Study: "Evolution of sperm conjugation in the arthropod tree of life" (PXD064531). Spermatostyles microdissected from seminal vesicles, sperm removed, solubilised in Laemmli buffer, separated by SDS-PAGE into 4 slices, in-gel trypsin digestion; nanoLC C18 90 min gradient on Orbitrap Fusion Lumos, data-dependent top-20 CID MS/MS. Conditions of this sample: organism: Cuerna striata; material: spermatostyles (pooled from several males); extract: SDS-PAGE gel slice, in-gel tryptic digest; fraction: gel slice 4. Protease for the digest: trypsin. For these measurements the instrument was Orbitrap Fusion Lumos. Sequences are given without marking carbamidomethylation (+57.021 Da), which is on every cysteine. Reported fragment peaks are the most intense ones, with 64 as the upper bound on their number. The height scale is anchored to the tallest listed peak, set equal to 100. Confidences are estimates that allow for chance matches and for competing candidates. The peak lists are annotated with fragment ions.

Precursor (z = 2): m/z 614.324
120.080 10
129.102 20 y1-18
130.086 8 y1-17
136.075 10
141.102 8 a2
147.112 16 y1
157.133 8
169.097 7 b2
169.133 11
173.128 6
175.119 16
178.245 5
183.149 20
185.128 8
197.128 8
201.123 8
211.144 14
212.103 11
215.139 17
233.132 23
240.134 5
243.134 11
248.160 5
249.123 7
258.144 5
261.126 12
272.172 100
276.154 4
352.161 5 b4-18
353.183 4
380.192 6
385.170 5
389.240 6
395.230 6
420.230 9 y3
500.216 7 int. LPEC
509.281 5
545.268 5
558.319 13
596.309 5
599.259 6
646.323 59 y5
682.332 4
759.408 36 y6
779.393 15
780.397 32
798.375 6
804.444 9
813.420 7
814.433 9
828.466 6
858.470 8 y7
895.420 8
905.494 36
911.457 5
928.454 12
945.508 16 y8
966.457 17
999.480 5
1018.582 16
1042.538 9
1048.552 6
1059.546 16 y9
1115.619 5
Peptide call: APNSVLPECLK, 99%
Elemental formula: C53H90N14O17S; Theoretical neutral mass: 1226.6329 Da; Share of listed intensity explained: 27%; Bond coverage: 7 of 10; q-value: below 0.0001; Protein: UDP-glucose 4-epimerase (g.22505, A0A1B6FBE9); Position in protein: 44-54; Neutral mass: 1226.633 Da; Order not fixed by the main ion series: A1-P2, P7-E8, C9-L10
Likely co-fragmented peptide: IPITSNTIIEK [z=2] - b2 211.144, y2 276.154, y3 389.240, y7 804.444, y8 905.494, y9 1018.582